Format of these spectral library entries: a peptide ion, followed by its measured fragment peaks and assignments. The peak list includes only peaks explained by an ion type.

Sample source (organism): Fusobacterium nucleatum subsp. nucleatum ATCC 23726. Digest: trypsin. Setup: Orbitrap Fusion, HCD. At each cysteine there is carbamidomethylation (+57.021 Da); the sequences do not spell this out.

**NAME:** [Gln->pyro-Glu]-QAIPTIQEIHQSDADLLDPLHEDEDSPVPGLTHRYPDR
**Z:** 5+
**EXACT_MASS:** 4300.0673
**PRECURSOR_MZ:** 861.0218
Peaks
171.113 Th, 321 = internal-GL
175.119 Th, 575 = y1+
181.097 Th, 332 = internal-PT-H2O
199.108 Th, 368 = internal-PT
251.151 Th, 97 = internal-IH
258.109 Th, 91 = internal-QE
266.125 Th, 90 = internal-HQ
267.109 Th, 71 = internal-HE
268.166 Th, 163 = a3+
294.182 Th, 182 = internal-PVP
348.204 Th, 94 = internal-PLH
371.194 Th, 136 = internal-IQE
440.252 Th, 120 = internal-PTIQ
476.252 Th, 174 = b5-H2O+
550.263 Th, 76 = y4+
569.295 Th, 226 = internal-PTIQE
589.337 Th, 68 = b6-H2O+
592.275 Th, 86 = internal-PLHED
597.807 Th, 104 = y10-NH3++
606.319 Th, 501 = y10++
682.379 Th, 145 = internal-PTIQEI
704.380 Th, 321 = y12++
707.333 Th, 853 = y18+++
739.390 Th, 70 = y13-NH3++
745.030 Th, 70 = y19+++
747.896 Th, 1000 = y13++
777.379 Th, 967 = y20+++
805.409 Th, 213 = y14++
815.722 Th, 144 = y21+++
853.416 Th, 128 = y22+++
869.931 Th, 364 = y15++
891.110 Th, 132 = y23+++
927.445 Th, 588 = y16++
953.128 Th, 78 = y25+++
977.976 Th, 128 = b18-NH3++
978.475 Th, 287 = b18-NH3++ iso1
982.959 Th, 143 = y17-H2O++
991.471 Th, 71 = y26+++
991.966 Th, 649 = y17++
1020.485 Th, 176 = y27+++
1051.492 Th, 79 = y18-H2O++
1060.496 Th, 448 = y18++
1108.857 Th, 197 = y29+++
1117.037 Th, 123 = y19++
1156.557 Th, 85 = y20-H2O++
1165.563 Th, 732 = y20++
1194.604 Th, 135 = y10-NH3+
1223.078 Th, 200 = y21++
1279.620 Th, 135 = y22++
END
Reliability: confident